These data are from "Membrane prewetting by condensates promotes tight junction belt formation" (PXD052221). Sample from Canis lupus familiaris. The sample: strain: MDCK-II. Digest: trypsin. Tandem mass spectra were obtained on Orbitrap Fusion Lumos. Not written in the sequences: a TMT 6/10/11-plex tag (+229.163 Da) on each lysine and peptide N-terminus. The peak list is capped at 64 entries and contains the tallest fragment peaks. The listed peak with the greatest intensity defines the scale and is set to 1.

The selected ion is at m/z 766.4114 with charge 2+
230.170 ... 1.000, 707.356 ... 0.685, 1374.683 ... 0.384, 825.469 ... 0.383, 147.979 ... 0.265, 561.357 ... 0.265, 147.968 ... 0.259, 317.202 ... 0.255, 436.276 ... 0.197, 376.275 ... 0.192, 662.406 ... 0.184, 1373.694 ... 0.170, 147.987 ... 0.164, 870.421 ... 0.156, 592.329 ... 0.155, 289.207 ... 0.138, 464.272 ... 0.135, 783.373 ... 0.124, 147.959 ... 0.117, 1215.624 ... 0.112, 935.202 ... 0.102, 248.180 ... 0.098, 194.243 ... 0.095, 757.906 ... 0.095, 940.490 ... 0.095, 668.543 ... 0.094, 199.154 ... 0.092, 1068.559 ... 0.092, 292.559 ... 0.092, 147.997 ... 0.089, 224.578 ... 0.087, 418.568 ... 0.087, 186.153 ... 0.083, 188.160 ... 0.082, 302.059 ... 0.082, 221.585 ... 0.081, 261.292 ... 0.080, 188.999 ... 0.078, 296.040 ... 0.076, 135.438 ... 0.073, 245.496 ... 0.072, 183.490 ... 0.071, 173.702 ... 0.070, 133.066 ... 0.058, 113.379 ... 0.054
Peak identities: 230.170: cleaved tag, 707.356: b4, 825.469: y5, 561.357: y3, 317.202: b1, 436.276: a2, 376.275: y1, 662.406: y4, 870.421: b5, 592.329: b3, 289.207: a1, 464.272: b2, 1215.624: y8, 757.906: precursor-NH3++, 940.490: y6, 1068.559: y7
Sequences that fit:
* SFQDYTGQK	99%
Calculated mass: 1530.8084 Da; Mass error: -0.1 ppm; Backbone bonds with an ion: 7 of 8; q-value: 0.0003; Order not shown by the fragments: G7-Q8